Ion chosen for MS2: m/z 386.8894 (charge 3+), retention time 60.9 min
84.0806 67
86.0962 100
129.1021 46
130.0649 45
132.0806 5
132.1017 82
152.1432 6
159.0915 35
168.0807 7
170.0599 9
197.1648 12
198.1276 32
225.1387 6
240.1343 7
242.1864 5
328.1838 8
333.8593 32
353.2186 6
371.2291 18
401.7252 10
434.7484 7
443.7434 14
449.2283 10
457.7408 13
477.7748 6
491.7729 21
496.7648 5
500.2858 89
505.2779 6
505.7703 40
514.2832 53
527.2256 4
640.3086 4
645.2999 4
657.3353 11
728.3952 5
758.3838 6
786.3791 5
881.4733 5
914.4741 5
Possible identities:
#1 KLEKDNWLL (prob. 99%)
Chemical formula: C54H87N13O15 | Calculated monoisotopic mass: 1157.6445 Da | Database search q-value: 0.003 | Organism: Homo sapiens | Neutral mass: 1157.646 Da | Residues the ladder does not order: K1-L2, K4-N6
Fragment matches:
- 86.0962: immonium L/I
- 132.1017: y1
- 84.0806: immonium K-NH3
- 514.2832: b8²⁺
- 505.7703: b8-NH3²⁺
- 159.0915: immonium W
- 371.2291: b3
- 457.7408: b7²⁺
- 449.2283: b7-NH3²⁺
- 353.2186: b3-H2O
- 505.2779: b8-H2O²⁺
- 242.1864: b2
- 914.4741: b7
- 728.3952: b6

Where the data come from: Organism of origin: Homo sapiens. Recorded for this sample: run type: fraction series; strain: SK-N-MC expressing HLA-A*02:01; material: cells; health: Ewing sarcoma; treatment: interferon gamma; dose: 100 IU/mL; time: 24 h; extract: HLA class I peptides (bb7.2 immunoprecipitation); fraction: 6. These peptides were analyzed without prior protease digestion. Note that the data were acquired on Orbitrap Fusion with HCD fragmentation.